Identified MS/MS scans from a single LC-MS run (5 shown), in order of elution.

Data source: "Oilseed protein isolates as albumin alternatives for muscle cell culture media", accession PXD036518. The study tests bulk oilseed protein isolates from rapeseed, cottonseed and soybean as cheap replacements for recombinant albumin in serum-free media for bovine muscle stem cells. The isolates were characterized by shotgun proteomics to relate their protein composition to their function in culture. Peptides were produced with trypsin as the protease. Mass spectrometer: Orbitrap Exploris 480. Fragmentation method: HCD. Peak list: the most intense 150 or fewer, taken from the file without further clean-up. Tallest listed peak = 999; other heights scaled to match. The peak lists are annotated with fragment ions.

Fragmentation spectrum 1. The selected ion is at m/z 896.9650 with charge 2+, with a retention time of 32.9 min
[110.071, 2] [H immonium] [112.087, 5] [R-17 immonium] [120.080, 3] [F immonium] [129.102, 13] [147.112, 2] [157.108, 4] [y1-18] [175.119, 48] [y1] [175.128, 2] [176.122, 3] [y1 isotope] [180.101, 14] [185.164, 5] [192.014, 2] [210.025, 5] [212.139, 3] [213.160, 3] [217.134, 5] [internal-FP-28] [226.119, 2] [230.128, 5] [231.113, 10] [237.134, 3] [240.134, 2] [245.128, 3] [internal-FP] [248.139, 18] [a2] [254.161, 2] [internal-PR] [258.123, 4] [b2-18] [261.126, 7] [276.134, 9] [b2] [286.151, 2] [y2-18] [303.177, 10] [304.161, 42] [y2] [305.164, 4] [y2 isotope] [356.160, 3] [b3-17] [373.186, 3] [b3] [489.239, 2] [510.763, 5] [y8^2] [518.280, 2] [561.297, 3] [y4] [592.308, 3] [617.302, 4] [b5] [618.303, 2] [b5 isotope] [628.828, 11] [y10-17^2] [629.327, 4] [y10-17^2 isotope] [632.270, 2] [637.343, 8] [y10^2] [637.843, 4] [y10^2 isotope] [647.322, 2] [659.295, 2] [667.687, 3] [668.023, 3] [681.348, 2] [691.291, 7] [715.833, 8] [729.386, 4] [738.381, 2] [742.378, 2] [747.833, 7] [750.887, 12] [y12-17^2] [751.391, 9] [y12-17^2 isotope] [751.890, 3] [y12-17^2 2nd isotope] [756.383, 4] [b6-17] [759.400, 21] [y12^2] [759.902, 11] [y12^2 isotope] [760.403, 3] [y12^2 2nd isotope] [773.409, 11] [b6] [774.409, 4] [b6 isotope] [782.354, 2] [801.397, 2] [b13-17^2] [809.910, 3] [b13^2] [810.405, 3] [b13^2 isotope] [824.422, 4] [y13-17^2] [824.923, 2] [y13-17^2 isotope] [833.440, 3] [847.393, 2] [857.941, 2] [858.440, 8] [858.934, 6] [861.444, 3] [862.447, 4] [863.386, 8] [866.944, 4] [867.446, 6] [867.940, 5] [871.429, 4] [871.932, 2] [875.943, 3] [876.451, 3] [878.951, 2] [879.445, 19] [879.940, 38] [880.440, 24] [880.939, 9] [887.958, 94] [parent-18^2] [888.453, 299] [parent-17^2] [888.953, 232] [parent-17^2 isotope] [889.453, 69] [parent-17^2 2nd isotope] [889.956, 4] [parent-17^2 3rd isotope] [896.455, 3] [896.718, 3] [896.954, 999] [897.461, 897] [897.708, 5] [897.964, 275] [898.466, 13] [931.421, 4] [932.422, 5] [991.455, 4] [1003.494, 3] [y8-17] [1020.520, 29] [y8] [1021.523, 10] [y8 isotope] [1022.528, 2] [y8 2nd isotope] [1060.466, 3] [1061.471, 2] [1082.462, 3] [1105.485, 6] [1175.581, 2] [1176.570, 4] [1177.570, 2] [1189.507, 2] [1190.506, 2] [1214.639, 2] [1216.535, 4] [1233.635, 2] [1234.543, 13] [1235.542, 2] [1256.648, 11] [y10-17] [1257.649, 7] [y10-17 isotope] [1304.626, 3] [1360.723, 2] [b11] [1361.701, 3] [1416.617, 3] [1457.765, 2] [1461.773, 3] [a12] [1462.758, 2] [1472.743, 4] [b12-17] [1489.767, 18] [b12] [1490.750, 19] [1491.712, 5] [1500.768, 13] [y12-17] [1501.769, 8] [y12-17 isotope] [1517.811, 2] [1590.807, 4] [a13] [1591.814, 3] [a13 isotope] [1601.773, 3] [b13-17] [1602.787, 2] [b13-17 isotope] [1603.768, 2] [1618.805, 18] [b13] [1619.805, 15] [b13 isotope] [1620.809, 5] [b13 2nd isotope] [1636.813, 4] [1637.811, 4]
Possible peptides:
#1 QFPFPRPPHQKEER, 99%

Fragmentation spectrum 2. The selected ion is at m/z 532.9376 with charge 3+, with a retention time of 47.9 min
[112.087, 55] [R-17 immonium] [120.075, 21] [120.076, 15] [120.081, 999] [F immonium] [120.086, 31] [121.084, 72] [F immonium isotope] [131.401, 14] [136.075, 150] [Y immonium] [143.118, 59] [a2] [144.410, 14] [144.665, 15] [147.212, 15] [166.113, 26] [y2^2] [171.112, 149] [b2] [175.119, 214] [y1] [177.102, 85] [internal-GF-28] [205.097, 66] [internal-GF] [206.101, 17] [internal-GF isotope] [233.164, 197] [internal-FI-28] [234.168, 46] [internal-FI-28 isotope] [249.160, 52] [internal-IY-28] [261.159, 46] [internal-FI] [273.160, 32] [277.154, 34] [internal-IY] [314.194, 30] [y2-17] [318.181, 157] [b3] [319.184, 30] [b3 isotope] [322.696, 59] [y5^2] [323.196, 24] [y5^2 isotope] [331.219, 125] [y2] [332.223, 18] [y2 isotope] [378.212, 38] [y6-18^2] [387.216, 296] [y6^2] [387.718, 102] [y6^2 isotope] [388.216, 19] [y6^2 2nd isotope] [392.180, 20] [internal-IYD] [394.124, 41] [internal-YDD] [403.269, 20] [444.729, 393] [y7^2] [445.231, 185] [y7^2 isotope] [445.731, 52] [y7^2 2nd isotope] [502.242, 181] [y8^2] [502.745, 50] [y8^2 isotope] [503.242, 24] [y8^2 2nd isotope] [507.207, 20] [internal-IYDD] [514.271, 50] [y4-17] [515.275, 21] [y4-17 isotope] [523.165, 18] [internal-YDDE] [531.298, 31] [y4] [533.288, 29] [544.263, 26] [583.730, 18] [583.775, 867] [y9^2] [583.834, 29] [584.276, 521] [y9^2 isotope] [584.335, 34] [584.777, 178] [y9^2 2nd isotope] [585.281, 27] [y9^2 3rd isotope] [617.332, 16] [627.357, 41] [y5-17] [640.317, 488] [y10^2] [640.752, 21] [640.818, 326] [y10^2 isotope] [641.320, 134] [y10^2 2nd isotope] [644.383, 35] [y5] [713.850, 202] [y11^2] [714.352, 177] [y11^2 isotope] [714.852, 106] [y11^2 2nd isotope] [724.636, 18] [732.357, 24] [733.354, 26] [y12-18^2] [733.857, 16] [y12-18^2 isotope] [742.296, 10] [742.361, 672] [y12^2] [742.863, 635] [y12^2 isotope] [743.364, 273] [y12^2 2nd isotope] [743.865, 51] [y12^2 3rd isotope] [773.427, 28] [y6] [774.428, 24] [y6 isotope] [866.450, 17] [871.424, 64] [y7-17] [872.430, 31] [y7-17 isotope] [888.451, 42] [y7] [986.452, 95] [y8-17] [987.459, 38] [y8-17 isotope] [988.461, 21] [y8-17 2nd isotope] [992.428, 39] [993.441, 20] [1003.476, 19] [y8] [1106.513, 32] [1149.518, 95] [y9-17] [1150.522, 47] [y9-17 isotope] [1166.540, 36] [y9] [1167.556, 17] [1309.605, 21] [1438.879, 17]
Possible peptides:
#1 LGFIYDDELAERR, 99%

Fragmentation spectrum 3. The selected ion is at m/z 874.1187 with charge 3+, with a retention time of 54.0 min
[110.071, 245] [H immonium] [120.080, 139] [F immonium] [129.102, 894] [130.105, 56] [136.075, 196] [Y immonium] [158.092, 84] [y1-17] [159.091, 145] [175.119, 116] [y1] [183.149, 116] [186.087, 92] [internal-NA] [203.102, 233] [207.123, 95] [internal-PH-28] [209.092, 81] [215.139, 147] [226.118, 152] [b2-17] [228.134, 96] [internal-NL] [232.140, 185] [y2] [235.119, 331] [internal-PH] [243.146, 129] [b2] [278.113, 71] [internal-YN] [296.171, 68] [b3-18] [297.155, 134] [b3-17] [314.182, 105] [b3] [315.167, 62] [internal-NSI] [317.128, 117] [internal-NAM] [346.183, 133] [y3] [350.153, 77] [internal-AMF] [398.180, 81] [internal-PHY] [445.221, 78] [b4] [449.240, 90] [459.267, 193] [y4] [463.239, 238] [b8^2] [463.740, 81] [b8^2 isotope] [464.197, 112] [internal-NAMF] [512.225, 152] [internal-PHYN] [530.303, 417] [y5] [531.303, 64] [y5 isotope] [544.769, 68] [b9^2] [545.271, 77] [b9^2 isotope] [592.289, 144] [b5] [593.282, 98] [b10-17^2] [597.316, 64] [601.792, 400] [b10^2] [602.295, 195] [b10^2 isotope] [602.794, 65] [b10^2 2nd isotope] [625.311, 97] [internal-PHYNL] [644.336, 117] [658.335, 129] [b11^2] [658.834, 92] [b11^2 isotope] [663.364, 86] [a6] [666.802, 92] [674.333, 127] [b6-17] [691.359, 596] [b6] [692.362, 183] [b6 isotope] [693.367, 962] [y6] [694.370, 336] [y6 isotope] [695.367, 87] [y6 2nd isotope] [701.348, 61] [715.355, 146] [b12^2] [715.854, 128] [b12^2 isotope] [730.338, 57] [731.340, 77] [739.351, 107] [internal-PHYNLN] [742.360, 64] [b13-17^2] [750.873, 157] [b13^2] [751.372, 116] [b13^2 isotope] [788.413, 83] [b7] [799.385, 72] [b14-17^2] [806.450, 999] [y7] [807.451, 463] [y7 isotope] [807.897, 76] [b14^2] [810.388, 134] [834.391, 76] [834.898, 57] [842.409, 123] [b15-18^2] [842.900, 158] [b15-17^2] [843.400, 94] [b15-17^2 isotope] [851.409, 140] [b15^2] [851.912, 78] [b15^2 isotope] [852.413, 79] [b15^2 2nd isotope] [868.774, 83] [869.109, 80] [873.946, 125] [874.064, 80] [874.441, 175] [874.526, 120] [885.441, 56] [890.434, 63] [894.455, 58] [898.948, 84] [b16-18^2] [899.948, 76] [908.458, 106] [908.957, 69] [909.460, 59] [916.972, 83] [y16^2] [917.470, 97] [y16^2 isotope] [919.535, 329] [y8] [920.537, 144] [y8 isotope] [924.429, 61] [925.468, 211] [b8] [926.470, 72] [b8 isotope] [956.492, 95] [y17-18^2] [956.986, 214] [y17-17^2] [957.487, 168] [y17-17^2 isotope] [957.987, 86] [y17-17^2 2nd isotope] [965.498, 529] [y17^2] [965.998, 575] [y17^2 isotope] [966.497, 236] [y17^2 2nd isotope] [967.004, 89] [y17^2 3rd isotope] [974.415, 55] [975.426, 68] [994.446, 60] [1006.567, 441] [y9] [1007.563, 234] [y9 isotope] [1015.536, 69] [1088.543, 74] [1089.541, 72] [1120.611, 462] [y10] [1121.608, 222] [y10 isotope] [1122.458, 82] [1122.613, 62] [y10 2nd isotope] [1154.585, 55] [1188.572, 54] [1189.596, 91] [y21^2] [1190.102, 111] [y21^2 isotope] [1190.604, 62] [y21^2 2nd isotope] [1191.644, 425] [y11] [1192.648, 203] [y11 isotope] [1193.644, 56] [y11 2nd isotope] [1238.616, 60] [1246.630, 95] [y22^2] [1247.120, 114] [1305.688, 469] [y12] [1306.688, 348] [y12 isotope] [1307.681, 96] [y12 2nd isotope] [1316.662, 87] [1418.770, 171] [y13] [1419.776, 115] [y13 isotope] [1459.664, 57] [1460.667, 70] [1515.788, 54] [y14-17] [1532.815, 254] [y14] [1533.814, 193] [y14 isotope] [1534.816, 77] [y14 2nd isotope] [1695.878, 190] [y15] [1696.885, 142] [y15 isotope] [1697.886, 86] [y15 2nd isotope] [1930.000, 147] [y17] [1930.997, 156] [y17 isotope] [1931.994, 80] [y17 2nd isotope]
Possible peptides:
#1 KNAMFVPHYNLNANSIIYALNGR, 99%

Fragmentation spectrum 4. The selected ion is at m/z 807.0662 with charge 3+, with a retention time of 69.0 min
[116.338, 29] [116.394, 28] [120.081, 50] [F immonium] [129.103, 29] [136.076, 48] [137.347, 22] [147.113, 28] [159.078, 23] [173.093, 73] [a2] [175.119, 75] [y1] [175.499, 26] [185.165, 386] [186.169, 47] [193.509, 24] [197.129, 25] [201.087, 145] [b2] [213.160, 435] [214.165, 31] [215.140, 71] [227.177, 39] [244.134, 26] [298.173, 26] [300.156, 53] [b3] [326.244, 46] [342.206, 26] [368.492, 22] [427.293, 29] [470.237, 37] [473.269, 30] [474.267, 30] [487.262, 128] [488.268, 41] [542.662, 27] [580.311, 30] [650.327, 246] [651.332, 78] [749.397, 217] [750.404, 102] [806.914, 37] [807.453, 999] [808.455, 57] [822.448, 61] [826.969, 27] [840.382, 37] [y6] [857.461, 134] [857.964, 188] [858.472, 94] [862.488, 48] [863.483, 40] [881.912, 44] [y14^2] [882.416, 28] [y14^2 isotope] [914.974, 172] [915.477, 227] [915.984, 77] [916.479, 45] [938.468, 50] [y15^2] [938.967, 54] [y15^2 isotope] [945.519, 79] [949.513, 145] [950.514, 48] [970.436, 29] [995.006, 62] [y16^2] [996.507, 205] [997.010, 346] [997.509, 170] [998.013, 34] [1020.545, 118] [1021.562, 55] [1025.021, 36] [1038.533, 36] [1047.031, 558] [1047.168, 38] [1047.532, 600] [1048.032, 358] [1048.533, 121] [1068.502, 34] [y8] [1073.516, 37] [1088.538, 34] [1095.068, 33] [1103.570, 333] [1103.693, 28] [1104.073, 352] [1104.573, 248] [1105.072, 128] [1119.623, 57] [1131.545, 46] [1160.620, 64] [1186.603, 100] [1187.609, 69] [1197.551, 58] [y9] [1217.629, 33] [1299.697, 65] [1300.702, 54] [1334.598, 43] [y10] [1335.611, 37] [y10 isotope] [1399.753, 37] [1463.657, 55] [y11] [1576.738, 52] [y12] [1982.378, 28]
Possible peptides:
#1 AEVMLLSVLEHEVEFWNMSR, 90%

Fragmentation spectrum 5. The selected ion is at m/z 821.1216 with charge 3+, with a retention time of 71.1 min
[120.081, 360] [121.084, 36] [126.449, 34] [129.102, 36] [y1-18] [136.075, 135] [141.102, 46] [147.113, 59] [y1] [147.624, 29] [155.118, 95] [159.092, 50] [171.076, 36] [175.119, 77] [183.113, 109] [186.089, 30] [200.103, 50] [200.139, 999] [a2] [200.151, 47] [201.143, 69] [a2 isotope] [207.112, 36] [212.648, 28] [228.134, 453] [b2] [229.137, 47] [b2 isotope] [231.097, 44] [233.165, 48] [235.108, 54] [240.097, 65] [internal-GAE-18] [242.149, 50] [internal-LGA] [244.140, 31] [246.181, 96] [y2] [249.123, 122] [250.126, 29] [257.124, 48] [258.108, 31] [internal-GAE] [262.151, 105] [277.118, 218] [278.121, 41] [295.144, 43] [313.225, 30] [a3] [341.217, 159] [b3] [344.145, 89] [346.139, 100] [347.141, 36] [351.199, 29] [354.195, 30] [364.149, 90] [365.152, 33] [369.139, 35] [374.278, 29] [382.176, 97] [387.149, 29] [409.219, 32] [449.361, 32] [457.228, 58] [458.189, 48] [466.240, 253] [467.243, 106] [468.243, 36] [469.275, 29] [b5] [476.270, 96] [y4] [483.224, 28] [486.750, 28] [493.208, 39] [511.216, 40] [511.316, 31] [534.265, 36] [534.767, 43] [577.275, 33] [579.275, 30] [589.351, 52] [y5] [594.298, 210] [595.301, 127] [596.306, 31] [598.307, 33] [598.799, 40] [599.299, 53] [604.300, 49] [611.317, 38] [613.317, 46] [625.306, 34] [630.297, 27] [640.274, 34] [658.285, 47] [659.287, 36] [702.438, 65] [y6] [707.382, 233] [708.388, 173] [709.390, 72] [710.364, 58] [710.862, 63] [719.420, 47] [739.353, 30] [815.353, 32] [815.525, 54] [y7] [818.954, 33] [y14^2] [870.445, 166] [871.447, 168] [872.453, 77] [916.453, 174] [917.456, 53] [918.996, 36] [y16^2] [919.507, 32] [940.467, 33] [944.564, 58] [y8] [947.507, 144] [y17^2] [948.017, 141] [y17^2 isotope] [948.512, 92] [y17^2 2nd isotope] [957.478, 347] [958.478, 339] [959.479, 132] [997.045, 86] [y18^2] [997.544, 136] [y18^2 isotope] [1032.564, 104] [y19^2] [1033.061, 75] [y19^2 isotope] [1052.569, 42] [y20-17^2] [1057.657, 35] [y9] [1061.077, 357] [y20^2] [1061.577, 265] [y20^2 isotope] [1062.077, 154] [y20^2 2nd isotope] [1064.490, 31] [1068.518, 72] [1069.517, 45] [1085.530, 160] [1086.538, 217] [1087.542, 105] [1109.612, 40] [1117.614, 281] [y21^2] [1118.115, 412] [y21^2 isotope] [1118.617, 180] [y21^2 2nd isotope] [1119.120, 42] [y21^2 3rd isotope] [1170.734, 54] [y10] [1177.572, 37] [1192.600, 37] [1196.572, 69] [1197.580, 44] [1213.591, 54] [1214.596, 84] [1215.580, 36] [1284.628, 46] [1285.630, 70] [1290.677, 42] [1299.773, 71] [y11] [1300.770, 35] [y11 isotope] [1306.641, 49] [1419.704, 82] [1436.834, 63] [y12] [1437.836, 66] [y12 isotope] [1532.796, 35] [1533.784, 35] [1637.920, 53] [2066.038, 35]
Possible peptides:
#1 NILGAVGAEAEHELIELLLTEVK, 99%
Probably mixed in: FESFFLSSTEAQQSYLQGFSR/3 at m/z 820.39, with y1 175.119, y2 262.151, b2 277.118, b3 364.149, y3 409.219, y4 466.240, b4 511.216, y5 594.298, b5 658.285, y6 707.382, y7 870.445, y8 957.478, y9 1085.530, y10 1213.591, y11 1284.628